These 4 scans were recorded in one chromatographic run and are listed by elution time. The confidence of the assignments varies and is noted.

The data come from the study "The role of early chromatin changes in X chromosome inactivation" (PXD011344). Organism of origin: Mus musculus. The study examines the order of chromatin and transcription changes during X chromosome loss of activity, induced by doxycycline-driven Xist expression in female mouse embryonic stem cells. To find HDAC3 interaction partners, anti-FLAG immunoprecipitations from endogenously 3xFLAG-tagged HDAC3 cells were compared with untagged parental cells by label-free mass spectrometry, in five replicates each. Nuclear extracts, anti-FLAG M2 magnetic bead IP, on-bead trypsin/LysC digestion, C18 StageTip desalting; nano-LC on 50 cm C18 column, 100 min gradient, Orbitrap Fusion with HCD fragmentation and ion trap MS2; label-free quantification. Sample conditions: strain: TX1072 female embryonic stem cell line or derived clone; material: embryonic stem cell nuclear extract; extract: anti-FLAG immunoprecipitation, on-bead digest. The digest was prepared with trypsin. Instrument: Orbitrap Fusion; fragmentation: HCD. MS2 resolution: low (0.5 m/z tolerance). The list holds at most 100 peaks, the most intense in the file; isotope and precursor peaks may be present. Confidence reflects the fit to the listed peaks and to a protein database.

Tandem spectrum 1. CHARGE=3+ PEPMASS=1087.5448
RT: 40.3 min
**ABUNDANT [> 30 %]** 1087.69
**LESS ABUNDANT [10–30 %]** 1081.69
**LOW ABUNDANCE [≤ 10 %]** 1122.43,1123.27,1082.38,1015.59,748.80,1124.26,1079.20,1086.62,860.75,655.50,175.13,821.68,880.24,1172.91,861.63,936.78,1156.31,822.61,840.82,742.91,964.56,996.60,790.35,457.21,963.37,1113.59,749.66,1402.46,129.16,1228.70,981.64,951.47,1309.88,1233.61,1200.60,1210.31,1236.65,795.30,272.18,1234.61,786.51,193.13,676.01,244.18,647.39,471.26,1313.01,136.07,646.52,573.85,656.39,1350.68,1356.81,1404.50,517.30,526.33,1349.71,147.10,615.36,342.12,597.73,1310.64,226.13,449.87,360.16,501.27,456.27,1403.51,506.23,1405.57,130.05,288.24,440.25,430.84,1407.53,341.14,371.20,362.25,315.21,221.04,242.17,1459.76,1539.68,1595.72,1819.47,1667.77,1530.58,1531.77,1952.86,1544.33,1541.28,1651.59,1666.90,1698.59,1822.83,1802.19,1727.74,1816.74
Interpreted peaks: 860.75 y7, 1228.70 y11, 1402.46 y26++, 840.82 b8, 1309.88 b12, 655.50 b12++, 1081.69 p-H2O+++, 861.63 y7 13C
Rank 1: QGRDANPTPTRDLPQPSLSPASLHSQGFER via the M+1 peak
Assignment confidence: 70%
Also possible: another sequence or form (prob. 30%)

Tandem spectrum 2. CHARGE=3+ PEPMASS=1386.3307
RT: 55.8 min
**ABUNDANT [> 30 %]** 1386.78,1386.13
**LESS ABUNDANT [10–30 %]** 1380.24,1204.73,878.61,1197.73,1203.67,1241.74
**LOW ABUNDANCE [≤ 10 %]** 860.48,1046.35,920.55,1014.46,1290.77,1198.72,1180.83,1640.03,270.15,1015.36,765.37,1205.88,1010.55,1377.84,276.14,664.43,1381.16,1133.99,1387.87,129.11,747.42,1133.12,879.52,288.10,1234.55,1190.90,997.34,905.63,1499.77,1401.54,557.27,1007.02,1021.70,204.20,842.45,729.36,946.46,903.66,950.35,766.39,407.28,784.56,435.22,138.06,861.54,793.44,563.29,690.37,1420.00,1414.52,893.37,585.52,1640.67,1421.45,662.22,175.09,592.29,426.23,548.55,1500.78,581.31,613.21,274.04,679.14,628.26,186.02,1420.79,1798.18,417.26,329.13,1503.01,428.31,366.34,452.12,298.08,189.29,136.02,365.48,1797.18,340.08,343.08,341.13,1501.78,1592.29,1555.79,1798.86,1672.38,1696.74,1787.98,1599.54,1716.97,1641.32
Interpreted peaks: 175.09 y1, 343.08 y3, 793.44 y7, 905.63 y16++, 1010.55 y18++, 1640.03 y28++, 1241.74 y32+++, 189.29 b2, 288.10 b3, 435.22 b4, 563.29 b5, 664.43 b6, 765.37 b7, 878.61 b8, 1401.54 b25++, 270.15 b3-H2O, 417.26 b4-H2O, 747.42 b7-H2O, 860.48 b8-H2O, 407.28 a4, 1380.24 p-H2O+++, 766.39 b7 13C, 879.52 b8 13C
Rank 1: STVFKTTIPEEEEEEEEEPIGVAVEEERFHQQGAPR via the M+1 peak
Assignment confidence: 90%

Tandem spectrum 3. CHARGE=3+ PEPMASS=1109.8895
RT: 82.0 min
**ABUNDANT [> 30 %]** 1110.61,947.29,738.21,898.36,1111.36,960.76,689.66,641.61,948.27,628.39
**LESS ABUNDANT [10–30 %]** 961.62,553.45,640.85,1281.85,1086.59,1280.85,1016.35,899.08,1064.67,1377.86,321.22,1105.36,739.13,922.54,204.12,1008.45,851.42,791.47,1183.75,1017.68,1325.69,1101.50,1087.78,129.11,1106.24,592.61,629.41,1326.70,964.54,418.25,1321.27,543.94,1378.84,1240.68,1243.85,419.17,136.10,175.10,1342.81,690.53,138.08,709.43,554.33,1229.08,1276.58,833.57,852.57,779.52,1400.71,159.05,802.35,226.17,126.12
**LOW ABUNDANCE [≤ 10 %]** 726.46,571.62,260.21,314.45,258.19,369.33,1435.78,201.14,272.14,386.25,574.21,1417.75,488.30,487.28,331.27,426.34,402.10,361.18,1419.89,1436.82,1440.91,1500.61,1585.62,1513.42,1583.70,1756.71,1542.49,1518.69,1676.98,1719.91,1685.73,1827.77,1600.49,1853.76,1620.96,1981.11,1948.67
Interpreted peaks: 260.21 y2, 553.45 y5, 779.52 y7, 1086.59 y10, 543.94 y10++, 1183.75 y11, 592.61 y11++, 1280.85 y12, 640.85 y12++, 689.66 y13++, 738.21 y14++, 947.29 y18++, 1321.27 y26++, 487.28 b4, 574.21 b5, 802.35 b7, 402.10 b7++, 1435.78 b14, 1853.76 b18, 129.11 y1-H2O, 1440.91 y29-H3PO4++, 1417.75 b14-H2O, 1542.49 b31-H3PO4++, 898.36 y17++ or y18-H3PO4++, 1377.86 y13 or y27++, 136.10 immonium Y, 554.33 y5 13C, 1087.78 y10 13C, 1281.85 y12 13C
Rank 1: YSVHSIDTAATSTTPPGS(ph)PPPPPPLPEPPVLK
Assignment confidence: 90%

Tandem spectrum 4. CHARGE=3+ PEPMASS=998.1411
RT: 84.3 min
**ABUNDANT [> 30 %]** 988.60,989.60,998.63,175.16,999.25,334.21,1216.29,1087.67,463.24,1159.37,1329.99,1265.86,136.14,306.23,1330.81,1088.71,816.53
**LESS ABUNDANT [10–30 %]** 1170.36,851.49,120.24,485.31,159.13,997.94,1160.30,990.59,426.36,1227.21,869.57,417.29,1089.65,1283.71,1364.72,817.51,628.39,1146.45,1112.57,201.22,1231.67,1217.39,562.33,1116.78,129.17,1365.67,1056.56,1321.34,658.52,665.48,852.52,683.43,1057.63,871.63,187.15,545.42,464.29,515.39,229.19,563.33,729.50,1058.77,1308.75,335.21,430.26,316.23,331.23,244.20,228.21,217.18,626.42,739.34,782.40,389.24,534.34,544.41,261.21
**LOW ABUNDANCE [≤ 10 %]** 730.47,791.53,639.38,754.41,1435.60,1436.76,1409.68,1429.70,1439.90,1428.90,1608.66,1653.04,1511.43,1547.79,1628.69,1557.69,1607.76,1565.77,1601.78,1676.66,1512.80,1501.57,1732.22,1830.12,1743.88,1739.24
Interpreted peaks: 175.16 y1, 417.29 y3, 545.42 y4, 658.52 y5, 729.50 y6, 816.53 y7, 988.60 y9, 1087.67 y10, 1364.72 y13, 1435.60 y14, 1216.29 y23++, 1265.86 y24++, 1329.99 y25++, 334.21 b2, 463.24 b3, 562.33 b4, 1557.69 b13, 1628.69 b14, 1409.68 b26++, 1321.34 y25-H2O++, 316.23 b2-H2O, 306.23 a2, 534.34 a4, 544.41 y10++ or b4-H2O, 1159.37 y22++ or b22-H2O++, 136.14 immonium Y, 159.13 immonium W, 464.29 b3 13C, 817.51 y7 13C, 989.60 y9 13C, 1088.71 y10 13C, 1365.67 y13 13C, 1436.76 y14 13C
Rank 1: FWEVISDEHGIDQ(deam)AGGYVGDSALQLER
Assignment confidence: 45%
Also possible: FWEVISDEHGIDQAGGYVGDSALQLER via the M+1 peak (prob. 5%); another sequence or form (prob. 50%)